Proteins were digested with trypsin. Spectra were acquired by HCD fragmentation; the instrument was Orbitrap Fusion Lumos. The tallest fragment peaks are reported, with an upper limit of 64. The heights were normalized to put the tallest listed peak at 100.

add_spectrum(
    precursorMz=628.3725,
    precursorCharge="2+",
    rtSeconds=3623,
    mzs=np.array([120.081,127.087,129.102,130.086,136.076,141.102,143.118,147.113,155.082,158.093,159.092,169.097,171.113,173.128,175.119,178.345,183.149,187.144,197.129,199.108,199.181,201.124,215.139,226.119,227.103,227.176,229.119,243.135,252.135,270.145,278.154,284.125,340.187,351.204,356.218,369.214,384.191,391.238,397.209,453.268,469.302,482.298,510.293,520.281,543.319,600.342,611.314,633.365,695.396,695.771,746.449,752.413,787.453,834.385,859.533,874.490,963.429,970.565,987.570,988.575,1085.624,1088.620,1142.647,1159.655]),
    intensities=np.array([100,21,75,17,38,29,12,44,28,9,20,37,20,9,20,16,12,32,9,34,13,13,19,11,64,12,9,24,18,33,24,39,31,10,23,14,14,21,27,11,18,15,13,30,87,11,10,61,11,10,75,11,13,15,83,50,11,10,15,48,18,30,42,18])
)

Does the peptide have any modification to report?
None to report.

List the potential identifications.
IGPELIIELMK (confidence 0.99)

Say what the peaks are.
- y1, 147.113
- y2, 278.154
- y3, 391.238
- y4, 520.281
- y5, 633.365
- y6, 746.449
- y7, 859.533
- y8, 988.575
- y9, 1085.624
- y9++, 543.319
- y10, 1142.647
- b2, 171.113
- b4, 397.209
- b5, 510.293
- y1-H2O, 129.102
- y1-NH3, 130.086
- y8-H2O, 970.565
- a2, 143.118
- a4, 369.214
- a5, 482.298
- int. GPE, 284.125
- int. PEL, 340.187
- int. ELI, 356.218
- int. PELI, 453.268
- int. ELII, 469.302
- int. PELIIE, 695.396